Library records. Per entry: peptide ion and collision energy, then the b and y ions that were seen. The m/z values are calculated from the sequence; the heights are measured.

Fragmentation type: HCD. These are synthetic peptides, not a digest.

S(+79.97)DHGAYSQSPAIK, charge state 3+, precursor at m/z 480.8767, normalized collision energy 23
147.113 (I=0.15) <y1>
214.647 (I=0.16) <y4^2>
258.163 (I=0.10) <y5^2>
260.197 (I=0.08) <y2>
322.192 (I=0.07) <y6^2>
331.234 (I=0.06) <y3>
356.110 (I=0.04) <b6^2>
365.708 (I=0.09) <y7^2>
399.626 (I=0.07) <b7^2>
428.287 (I=0.60) <y4>
447.240 (I=0.04) <y8^2>
507.172 (I=0.11) <b9^2>
515.319 (I=1.00) <y5>
548.150 (I=0.32) <b5>
643.377 (I=0.38) <y6>
711.213 (I=0.49) <b6>
730.409 (I=0.24) <y7>
798.245 (I=0.10) <b7>

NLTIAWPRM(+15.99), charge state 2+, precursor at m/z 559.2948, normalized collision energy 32
166.053 (I=0.13) <y1>
228.134 (I=0.51) <b2>
303.147 (I=0.01) <y4^2>
322.154 (I=0.02) <y2>
329.182 (I=0.23) <b3>
419.207 (I=0.43) <y3>
442.266 (I=0.02) <b4>
445.731 (I=0.01) <y7^2>
513.303 (I=0.04) <b5>
605.286 (I=0.44) <y4>
676.324 (I=1.00) <y5>
789.408 (I=0.50) <y6>
890.455 (I=0.87) <y7>
952.536 (I=0.01) <b8>
1003.539 (I=0.01) <y8>

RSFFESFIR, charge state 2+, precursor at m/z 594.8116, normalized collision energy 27
175.119 (I=1.00) <y1>
244.140 (I=0.05) <b2>
288.203 (I=0.03) <y2>
377.680 (I=0.04) <b6^2>
391.209 (I=0.04) <b3>
435.271 (I=0.03) <y3>
507.756 (I=0.03) <b8^2>
522.303 (I=0.68) <y4>
651.346 (I=0.05) <y5>
667.320 (I=0.57) <b5>
754.352 (I=0.23) <b6>
798.414 (I=0.10) <y6>
901.420 (I=0.49) <b7>
945.483 (I=0.18) <y7>
1014.504 (I=0.56) <b8>
1032.515 (I=0.45) <y8>

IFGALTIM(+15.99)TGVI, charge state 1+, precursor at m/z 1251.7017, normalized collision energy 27
389.218 (I=0.24) <b4>
502.302 (I=0.16) <b5>
536.275 (I=0.37) <y5>
603.350 (I=0.50) <b6>
649.359 (I=0.31) <y6>
716.434 (I=0.55) <b7>
750.407 (I=0.39) <y7>
863.491 (I=0.45) <y8>
964.517 (I=0.39) <b9>
1021.539 (I=0.29) <b10>
1120.607 (I=1.00) <b11>

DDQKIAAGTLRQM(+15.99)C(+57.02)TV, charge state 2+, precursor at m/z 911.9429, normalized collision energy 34
219.134 (I=0.04) <y2>
231.061 (I=0.61) <b2>
359.120 (I=0.85) <b3>
379.165 (I=0.04) <y3>
487.215 (I=0.35) <b4>
600.299 (I=0.94) <b5>
671.336 (I=0.30) <b6>
732.887 (I=0.14) <y13^2>
742.373 (I=0.11) <b7>
796.916 (I=0.08) <y14^2>
799.394 (I=0.04) <b8>
810.360 (I=0.10) <y6>
853.403 (I=0.04) <b15^2>
923.444 (I=0.11) <y7>
1024.491 (I=0.08) <y8>
1081.513 (I=0.48) <y9>
1152.550 (I=0.48) <y10>
1169.627 (I=0.06) <b11>
1223.587 (I=1.00) <y11>
1336.671 (I=0.35) <y12>
1464.766 (I=0.04) <y13>

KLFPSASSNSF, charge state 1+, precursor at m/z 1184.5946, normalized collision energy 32
253.118 (I=0.02) <y2>
367.161 (I=0.02) <y3>
389.255 (I=0.11) <b3>
454.193 (I=0.02) <y4>
541.225 (I=0.05) <y5>
573.340 (I=0.07) <b5>
612.262 (I=0.04) <y6>
644.377 (I=0.18) <b6>
731.409 (I=0.15) <b7>
796.347 (I=1.00) <y8>
818.441 (I=0.07) <b8>
932.484 (I=0.12) <b9>
943.416 (I=0.29) <y9>
1019.516 (I=0.08) <b10>

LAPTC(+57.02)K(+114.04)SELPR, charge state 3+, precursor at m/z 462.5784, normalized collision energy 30
175.119 (I=0.04) <y1>
185.128 (I=0.19) <b2>
272.172 (I=0.22) <y2>
385.256 (I=0.14) <y3>
422.238 (I=0.02) <y6^2>
502.253 (I=0.08) <y7^2>
514.298 (I=0.11) <y4>
552.777 (I=0.10) <y8^2>
601.303 (I=1.00) <y9^2>
636.822 (I=0.07) <y10^2>
843.468 (I=0.08) <y6>
1003.499 (I=0.12) <y7>
1104.547 (I=0.09) <y8>